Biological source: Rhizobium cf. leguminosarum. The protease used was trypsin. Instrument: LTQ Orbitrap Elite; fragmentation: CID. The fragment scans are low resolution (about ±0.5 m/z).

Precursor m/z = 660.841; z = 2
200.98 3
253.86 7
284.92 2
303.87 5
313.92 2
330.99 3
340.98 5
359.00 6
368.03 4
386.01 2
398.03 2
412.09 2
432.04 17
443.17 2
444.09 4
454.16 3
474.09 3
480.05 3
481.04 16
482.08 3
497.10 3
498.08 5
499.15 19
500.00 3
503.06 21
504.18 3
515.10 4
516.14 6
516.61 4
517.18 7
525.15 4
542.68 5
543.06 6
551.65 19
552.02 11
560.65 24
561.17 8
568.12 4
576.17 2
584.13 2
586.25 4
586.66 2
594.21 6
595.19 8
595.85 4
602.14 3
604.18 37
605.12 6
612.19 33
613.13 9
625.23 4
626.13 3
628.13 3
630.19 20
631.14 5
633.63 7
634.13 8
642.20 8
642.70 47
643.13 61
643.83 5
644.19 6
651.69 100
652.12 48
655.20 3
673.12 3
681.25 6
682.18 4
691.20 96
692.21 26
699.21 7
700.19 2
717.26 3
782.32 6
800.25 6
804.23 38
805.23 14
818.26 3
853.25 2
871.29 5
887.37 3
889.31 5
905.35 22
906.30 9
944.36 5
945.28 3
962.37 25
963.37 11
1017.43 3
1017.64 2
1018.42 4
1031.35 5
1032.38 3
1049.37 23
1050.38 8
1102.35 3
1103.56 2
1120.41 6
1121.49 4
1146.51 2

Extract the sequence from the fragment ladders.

Precursor: m/z 660.841; charge: 2+; neutral mass: 1319.667 Da.

With water plus a proton (19.018) as the starting point, the y ladder from the C-terminus reads:
y ion 432.04: +413.02 = a gap of unknown composition
y ion 503.06: +71.02 = A
y ion 604.18: +101.12 = T
y ion 691.20: +87.02 = S
y ion 804.23: +113.03 = L/I
y ion 905.35: +101.12 = T
y ion 962.37: +57.02 = G
y ion 1049.37: +87.00 = S
y ion 1120.41: +71.04 = A
What is left from the last y ion to MH+: 200.26 = perhaps A + E, or L/I + S, or T + V (order unknown)

From a start of one proton (1.007), the b ions read from the N-terminal end:
b2 200.98: +199.97 = perhaps A + E, or L/I + S, or T + V (order unknown)
b4 359.00: +158.02 = perhaps A + S, or G + T (order unknown)
b6 517.18: +158.18 = perhaps A + S, or G + T (order unknown)
b7 630.19: +113.01 = L/I
b8 717.26: +87.07 = S
b9 818.26: +101.00 = T
b10 889.31: +71.05 = A
b11 1017.43: +128.12 = K/Q
b12 1146.51: +129.08 = E
Mass difference, last b ion to MH+ minus H2O: 156.15 = R

These steps get as far as {199.97}ASGTLSTA(K/Q)ER, leaving the gaps open. L = Leu or Ile.

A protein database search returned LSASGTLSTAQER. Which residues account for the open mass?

LS accounts for the 199.97 gap (calc. 200.116).
Whole peptide: calculated 1319.668 Da, measured 1319.667.

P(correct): 0.99
Annotation:
200.98	b2
330.99	a4
340.98	b4-H2O
359.00	b4
398.03	b5-H2O
432.04	y3
499.15	b6-H2O
500.00	b6-H2O 13C
503.06	y4
504.18	y4 13C
517.18	b6
551.65	y11-H2O^2
560.65	y11^2
595.19	y12-H2O^2
604.18	y5
605.12	y5 13C
612.19	b7-H2O
613.13	b7-H2O 13C
630.19	b7
631.14	b7 13C
651.69	prec-H2O^2
691.20	y6
692.21	y6 13C
699.21	b8-H2O
700.19	b8-H2O 13C
717.26	b8
800.25	b9-H2O
804.23	y7
805.23	y7 13C
818.26	b9
871.29	b10-H2O
887.37	y8-H2O
889.31	b10
905.35	y8
906.30	y8 13C
944.36	y9-H2O
962.37	y9
963.37	y9 13C
1017.43	b11
1031.35	y10-H2O
1049.37	y10
1050.38	y10 13C
1120.41	y11
1121.49	y11 13C
1146.51	b12